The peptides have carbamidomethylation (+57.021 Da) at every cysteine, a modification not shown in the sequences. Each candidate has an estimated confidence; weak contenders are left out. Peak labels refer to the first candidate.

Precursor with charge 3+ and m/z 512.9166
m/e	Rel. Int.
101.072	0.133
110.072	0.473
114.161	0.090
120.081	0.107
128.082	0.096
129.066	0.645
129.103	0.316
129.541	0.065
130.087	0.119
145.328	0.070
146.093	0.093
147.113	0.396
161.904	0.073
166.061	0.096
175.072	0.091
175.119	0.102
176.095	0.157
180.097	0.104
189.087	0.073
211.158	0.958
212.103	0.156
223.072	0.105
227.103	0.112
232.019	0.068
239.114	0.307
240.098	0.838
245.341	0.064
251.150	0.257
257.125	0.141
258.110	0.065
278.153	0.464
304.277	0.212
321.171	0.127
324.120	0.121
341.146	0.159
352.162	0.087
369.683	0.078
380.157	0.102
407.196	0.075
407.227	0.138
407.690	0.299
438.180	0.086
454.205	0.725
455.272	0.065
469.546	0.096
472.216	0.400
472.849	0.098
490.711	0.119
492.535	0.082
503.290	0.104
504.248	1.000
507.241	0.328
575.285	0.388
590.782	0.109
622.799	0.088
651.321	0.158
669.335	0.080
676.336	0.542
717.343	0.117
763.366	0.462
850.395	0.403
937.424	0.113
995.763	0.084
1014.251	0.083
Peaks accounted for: 147.113 y1 +K, 278.153 y2 +M, 407.196 y3 +E, 504.248 y4 +P, 575.285 y5 +A, 676.336 y6 +T, 763.366 y7 +S, 850.395 y8 +S, 937.424 y9 +S, 129.103 y1-H2O, 130.087 y1-NH3, 507.241 precursor-NH3(3+)
Putative IDs:
  WERKSSSTAPEMK [high]
Modified residues: none; Molecular formula: C65H105N19O22S; Monoisotopic mass: 1535.7402 Da; Mass error: -8.0 ppm; Explained intensity: 33%; Measured neutral mass: 1535.728 Da

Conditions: The sample was obtained from Homo sapiens. Conditions of this sample: strain: U2OS; material: cells; method: Q Exactive HF; fraction: F1. Tandem mass spectra were obtained by HCD.